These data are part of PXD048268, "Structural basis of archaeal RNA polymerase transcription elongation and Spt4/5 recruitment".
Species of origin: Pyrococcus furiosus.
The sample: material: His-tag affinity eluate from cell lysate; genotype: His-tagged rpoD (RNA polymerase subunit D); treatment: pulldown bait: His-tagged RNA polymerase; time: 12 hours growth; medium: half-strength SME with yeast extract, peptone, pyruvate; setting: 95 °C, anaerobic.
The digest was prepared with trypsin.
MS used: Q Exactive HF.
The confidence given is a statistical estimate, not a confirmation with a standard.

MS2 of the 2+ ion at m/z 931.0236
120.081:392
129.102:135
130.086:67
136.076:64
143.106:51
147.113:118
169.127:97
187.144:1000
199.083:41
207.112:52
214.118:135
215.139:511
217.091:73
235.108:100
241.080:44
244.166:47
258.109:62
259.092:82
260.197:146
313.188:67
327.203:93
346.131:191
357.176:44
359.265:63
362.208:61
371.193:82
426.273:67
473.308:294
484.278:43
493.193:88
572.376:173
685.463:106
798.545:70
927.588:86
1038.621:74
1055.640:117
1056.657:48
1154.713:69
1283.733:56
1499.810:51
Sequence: TIFSEEVQELLVNVIK (confident, 99%)
Mass error: +4.4 ppm; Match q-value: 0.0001; Taxon: Pyrococcus furiosus; Observed mass: 1860.033 Da
Annotated peaks:
120.081:392 imm(F)
129.102:135 y1-H2O
130.086:67 y1-NH3
136.076:64 unknown
143.106:51 unknown
147.113:118 y1
169.127:97 unknown
187.144:1000 a2
199.083:41 unknown
207.112:52 internal FS-CO
214.118:135 internal VN
215.139:511 b2
217.091:73 unknown
235.108:100 internal FS
241.080:44 internal EE-H2O
244.166:47 unknown
258.109:62 internal QE
259.092:82 internal EE
260.197:146 y2
313.188:67 internal VNV
327.203:93 internal LVN
346.131:191 unknown
357.176:44 internal EVQ
359.265:63 y3
362.208:61 b3
371.193:82 internal QEL
426.273:67 internal LVNV
473.308:294 y4
484.278:43 internal QELL
493.193:88 internal FSEE
572.376:173 y5
685.463:106 y6
798.545:70 y7
927.588:86 y8
1038.621:74 y9-NH3
1055.640:117 y9
1056.657:48 unknown
1154.713:69 y10
1283.733:56 unknown
1499.810:51 unknown